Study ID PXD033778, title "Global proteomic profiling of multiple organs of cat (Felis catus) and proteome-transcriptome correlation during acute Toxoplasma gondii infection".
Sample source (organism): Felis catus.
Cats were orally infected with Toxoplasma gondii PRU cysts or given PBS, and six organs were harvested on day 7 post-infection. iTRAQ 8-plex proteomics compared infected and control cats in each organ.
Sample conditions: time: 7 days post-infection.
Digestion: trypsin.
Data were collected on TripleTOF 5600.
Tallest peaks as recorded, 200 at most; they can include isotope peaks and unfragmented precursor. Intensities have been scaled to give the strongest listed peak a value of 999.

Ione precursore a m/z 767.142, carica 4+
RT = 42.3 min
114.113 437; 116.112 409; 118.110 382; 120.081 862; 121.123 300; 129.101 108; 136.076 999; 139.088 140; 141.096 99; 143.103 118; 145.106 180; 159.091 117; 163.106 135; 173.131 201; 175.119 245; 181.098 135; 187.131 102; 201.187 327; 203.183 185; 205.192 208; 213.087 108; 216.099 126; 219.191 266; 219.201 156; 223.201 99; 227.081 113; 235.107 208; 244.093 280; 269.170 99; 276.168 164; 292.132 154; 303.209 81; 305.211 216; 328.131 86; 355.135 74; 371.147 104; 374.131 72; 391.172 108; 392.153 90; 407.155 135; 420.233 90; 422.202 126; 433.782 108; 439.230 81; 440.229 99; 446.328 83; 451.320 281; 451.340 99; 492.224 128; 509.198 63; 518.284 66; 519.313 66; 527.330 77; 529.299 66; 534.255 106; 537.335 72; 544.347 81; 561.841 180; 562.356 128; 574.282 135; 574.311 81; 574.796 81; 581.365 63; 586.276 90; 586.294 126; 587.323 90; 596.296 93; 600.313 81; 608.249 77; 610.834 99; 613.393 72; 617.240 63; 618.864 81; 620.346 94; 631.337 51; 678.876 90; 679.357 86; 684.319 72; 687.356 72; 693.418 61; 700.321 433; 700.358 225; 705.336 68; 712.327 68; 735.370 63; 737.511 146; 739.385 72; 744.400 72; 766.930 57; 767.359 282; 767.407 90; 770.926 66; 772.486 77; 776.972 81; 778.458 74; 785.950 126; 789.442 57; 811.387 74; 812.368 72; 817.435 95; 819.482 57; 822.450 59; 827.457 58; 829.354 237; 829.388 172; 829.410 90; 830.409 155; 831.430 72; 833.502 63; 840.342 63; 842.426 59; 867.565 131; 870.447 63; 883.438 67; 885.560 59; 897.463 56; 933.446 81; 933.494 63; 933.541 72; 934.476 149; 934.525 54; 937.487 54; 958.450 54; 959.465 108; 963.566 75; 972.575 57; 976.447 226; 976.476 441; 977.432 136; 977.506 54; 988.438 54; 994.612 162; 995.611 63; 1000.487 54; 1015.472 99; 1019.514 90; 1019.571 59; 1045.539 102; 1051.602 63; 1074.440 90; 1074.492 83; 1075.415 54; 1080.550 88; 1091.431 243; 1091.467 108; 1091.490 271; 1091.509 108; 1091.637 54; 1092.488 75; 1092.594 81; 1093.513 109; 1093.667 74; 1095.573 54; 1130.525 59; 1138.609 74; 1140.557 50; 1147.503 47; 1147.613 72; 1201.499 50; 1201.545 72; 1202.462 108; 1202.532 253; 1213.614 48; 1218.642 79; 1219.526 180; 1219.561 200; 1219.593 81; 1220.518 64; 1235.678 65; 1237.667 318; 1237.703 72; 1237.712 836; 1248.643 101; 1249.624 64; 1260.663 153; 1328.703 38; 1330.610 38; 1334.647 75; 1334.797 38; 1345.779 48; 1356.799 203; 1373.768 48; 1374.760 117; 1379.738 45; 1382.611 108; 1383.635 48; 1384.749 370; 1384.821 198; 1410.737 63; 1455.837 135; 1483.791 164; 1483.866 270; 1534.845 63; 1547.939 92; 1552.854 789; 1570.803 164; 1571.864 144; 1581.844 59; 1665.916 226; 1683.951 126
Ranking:
1. [iTRAQ8plex]-K[iTRAQ8plex]EQQDFVSLYQDFENFYTR | 99%
Elemental formula: C126[13C]14H205N33[15N]2O42
Explained intensity: 34%
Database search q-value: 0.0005
Observed mass: 3064.539 Da
Order not shown by the fragments: E14-N15
Explained peaks: 114.113 tag reporter | 116.112 tag reporter | 118.110 tag reporter | 121.123 tag reporter | 136.076 immonium Y | 175.119 y(1)+ | 276.168 y(2)+ | 305.211 whole tag | 407.155 int. YQD | 422.202 y(3)-NH3+ | 433.782 b(2)++ | 439.230 y(3)+ | 561.841 b(4)++ | 586.294 y(4)+ | 610.834 b(5)-NH3++ | 737.511 b(1)+ | 785.950 b(8)++ | 811.387 y(6)-H2O+ | 812.368 y(6)-NH3+ | 829.388 y(6)+ | 958.450 y(7)-H2O+ | 976.447 y(7)+ | 994.612 b(3)+ | 995.611 b(3)+ isotope | 1045.539 b(12)++ | 1074.440 y(8)-NH3+ | 1091.490 y(8)+ | 1092.488 y(8)+ isotope | 1201.545 y(9)-H2O+ | 1202.532 y(9)-NH3+ | 1219.526 y(9)+ | 1237.712 b(5)+ | 1382.611 y(10)+ | 1384.749 b(6)+ | 1455.837 a(7)+ | 1483.866 b(7)+ | 1552.854 b(8)-H2O+ | 1665.916 b(9)-H2O+ | 1683.951 b(9)+